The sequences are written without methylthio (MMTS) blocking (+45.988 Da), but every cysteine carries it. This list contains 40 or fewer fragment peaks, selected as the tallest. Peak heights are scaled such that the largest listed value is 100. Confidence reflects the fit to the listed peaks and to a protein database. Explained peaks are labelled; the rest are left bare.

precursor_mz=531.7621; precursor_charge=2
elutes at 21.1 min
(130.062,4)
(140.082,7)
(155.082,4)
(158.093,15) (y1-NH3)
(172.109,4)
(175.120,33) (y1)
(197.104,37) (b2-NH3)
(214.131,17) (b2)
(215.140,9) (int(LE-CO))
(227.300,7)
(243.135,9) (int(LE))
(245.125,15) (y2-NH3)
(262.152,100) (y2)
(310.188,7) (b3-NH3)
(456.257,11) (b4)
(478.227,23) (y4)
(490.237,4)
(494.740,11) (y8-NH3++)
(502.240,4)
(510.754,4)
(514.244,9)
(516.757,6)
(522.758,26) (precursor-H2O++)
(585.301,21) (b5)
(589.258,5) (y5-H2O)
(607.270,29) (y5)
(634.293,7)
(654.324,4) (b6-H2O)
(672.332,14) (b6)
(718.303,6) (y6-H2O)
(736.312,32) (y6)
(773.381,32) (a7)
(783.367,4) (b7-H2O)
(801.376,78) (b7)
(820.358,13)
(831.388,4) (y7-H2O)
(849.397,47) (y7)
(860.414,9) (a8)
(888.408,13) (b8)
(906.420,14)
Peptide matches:
1. GRLEESESR (99%)
Formula: C41H71N15O18
Calculated mass: 1061.5102 Da
Cleavages seen: 7 of 8
Neutral mass: 1061.510 Da

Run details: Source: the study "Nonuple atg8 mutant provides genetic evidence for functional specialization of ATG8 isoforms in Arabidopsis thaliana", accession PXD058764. Organism(s): Arabidopsis thaliana. Sample details: strain: Col-0; material: seedlings, 7-day-old; extract: streptavidin pull-down of biotinylated proteins, on-bead trypsin digest. Digestion of the proteins employed trypsin. Acquisition details: instrument Orbitrap Exploris 480, fragmentation HCD.